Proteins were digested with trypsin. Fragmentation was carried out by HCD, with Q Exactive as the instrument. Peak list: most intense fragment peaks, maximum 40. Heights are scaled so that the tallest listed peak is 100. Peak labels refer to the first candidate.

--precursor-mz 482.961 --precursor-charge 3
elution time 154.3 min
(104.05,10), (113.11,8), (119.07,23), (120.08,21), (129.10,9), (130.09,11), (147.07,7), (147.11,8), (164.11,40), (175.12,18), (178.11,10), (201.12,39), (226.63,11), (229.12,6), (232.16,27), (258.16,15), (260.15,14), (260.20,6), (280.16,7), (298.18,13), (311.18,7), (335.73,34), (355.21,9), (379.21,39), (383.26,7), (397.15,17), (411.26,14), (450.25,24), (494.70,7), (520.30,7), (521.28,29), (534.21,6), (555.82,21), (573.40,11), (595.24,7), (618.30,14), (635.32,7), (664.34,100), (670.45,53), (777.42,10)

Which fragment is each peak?
147.11 = y1 +K | 260.20 = y2 +L | 573.40 = y5 +SLL | 670.45 = y6 +P | 335.73 = y6^2 | 258.16 = b2 +RT | 355.21 = b3 +P | 178.11 = b3^2 | 226.63 = b4^2 +P | 664.34 = b6 +PD | 777.42 = b7 +L | 129.10 = y1-H2O | 130.09 = y1-NH3 | 383.26 = y7-H2O^2 | 280.16 = int LPS-H2O | 298.18 = int LPS | 411.26 = int LPSL

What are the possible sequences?
RTPPPDLPSLLLK (very strong, 99%)

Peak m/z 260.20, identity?
m/z: 260.20 | Ion: y2 | Description: the last 2 residues (LK), charge 1+